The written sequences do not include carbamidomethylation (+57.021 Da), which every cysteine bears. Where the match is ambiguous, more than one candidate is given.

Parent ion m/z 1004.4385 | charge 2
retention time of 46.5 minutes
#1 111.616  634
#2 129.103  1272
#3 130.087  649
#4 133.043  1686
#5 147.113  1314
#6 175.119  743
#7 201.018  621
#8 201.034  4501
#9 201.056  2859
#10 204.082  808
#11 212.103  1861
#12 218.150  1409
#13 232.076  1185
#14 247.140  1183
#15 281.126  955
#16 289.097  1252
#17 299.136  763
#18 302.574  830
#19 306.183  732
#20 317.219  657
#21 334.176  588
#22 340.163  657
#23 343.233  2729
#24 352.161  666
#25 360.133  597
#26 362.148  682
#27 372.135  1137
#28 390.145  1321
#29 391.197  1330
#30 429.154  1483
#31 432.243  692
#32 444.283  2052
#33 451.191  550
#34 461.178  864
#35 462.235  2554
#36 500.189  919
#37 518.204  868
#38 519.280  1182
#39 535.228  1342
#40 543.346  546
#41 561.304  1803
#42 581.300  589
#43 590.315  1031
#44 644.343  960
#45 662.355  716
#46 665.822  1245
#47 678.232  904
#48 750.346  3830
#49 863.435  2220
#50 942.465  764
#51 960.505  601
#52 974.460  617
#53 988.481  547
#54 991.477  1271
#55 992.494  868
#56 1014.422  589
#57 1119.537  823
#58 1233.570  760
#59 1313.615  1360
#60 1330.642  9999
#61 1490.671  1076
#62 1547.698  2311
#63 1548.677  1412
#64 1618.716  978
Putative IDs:
1. ASACAGCPNQQICASDVAK | 0.99
Modified residues: only the fixed ones | Calculated monoisotopic mass: 2006.8608 Da | Mass error: +0.8 ppm | Matched intensity: 58% | Bond coverage: 15 of 18 | Order not shown by the fragments: A1-C4
Peak identities:
#1 111.616  634 "none"
#2 129.103  1272 "y1-H2O"
#3 130.087  649 "y1-NH3"
#4 133.043  1686 "immonium C(cam)"
#5 147.113  1314 "y1"
#6 175.119  743 "none"
#7 201.018  621 "none"
#8 201.034  4501 "none"
#9 201.056  2859 "none"
#10 204.082  808 "none"
#11 212.103  1861 "b3-H2O"
#12 218.150  1409 "y2"
#13 232.076  1185 "AC internal"
#14 247.140  1183 "none"
#15 281.126  955 "none"
#16 289.097  1252 "CAG internal"
#17 299.136  763 "none"
#18 302.574  830 "none"
#19 306.183  732 "none"
#20 317.219  657 "y3"
#21 334.176  588 "none"
#22 340.163  657 "PNQ internal"
#23 343.233  2729 "none"
#24 352.161  666 "none"
#25 360.133  597 "ACAG internal"
#26 362.148  682 "a4"
#27 372.135  1137 "b4-H2O"
#28 390.145  1321 "b4"
#29 391.197  1330 "none"
#30 429.154  1483 "GCPN internal"
#31 432.243  692 "y4"
#32 444.283  2052 "none"
#33 451.191  550 "none"
#34 461.178  864 "b5"
#35 462.235  2554 "none"
#36 500.189  919 "b6-H2O"
#37 518.204  868 "b6"
#38 519.280  1182 "y5"
#39 535.228  1342 "none"
#40 543.346  546 "none"
#41 561.304  1803 "none"
#42 581.300  589 "none"
#43 590.315  1031 "y6"
#44 644.343  960 "none"
#45 662.355  716 "none"
#46 665.822  1245 "y12²⁺"
#47 678.232  904 "b7"
#48 750.346  3830 "y7"
#49 863.435  2220 "y8"
#50 942.465  764 "none"
#51 960.505  601 "none"
#52 974.460  617 "y9-NH3"
#53 988.481  547 "none"
#54 991.477  1271 "y9"
#55 992.494  868 "none"
#56 1014.422  589 "none"
#57 1119.537  823 "y10"
#58 1233.570  760 "y11"
#59 1313.615  1360 "y12-NH3"
#60 1330.642  9999 "y12"
#61 1490.671  1076 "y13"
#62 1547.698  2311 "y14"
#63 1548.677  1412 "none"
#64 1618.716  978 "y15"

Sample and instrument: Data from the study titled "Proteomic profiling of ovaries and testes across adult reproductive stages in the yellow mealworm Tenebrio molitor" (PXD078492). Species sampled: Tenebrio molitor. Sample details: material: ovary; time: 1 days post-eclosion. Enzymatic digestion was performed using trypsin. Instrument: Q Exactive HF, HCD.